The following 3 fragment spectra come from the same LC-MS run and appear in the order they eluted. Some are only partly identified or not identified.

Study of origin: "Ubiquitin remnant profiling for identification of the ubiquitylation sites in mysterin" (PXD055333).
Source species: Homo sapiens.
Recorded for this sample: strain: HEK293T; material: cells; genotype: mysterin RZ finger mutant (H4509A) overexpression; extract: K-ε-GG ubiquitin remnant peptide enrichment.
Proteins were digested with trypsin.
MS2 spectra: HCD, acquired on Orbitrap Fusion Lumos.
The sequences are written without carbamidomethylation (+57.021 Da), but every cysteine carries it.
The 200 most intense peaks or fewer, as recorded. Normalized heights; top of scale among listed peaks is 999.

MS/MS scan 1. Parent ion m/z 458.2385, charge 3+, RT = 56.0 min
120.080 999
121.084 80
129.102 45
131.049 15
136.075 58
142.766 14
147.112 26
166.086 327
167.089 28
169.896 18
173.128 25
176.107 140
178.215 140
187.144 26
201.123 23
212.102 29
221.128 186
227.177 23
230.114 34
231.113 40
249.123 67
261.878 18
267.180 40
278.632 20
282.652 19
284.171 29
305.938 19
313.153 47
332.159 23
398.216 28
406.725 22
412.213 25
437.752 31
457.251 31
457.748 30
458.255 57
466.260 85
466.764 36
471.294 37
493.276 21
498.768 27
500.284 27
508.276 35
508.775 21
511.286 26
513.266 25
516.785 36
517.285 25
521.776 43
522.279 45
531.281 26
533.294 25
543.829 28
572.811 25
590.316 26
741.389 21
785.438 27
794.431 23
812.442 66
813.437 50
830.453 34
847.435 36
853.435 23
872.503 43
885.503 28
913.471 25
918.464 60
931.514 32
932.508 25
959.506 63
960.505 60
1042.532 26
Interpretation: FTTK(gg)RPNTFF (confidence 0.90)
Modifications: a diglycine remnant of ubiquitin on K4
Intensity explained: 52%
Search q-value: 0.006
Fragment matches: 120.080 = immonium F, 121.084 = immonium F iso1, 166.086 = y1+, 167.089 = y1+ iso1, 212.102 = int. PN, 221.128 = a2+, 231.113 = b2-H2O+, 249.123 = b2+, 313.153 = y2+, 332.159 = b3-H2O+, 521.776 = b8-H2O++, 522.279 = b8-H2O++ iso1, 931.514 = a7+, 959.506 = b7+, 960.505 = b7+ iso1, 1042.532 = b8-H2O+

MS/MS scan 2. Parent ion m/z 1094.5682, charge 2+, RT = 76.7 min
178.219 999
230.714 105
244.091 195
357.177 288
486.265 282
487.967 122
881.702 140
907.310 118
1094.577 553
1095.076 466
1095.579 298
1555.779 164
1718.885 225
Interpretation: DQLIYNLLK(gg)EEQTPQNK (confidence 0.90)
Modifications: a diglycine remnant of ubiquitin on K9
Intensity explained: 29%
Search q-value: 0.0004
Fragment matches: 244.091 = b2+, 357.177 = b3+, 486.265 = y4+, 1555.779 = y12+, 1718.885 = y13+

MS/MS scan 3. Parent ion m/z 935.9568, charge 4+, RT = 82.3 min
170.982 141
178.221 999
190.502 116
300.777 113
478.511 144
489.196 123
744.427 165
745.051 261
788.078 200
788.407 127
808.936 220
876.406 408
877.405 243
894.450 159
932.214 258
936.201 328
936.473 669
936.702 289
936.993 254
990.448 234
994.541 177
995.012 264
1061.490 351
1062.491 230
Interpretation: LLRPSLAELHDELEK(gg)EPFEDGFANGEESTPTR (confidence 0.60) or something else (confidence 0.40)
Fragment matches: 489.196 = int. PFED, 744.427 = b13++, 808.936 = b14++, 876.406 = y8+, 877.405 = y8+ iso1, 990.448 = y9+, 994.541 = b16++, 1061.490 = y10+, 1062.491 = y10+ iso1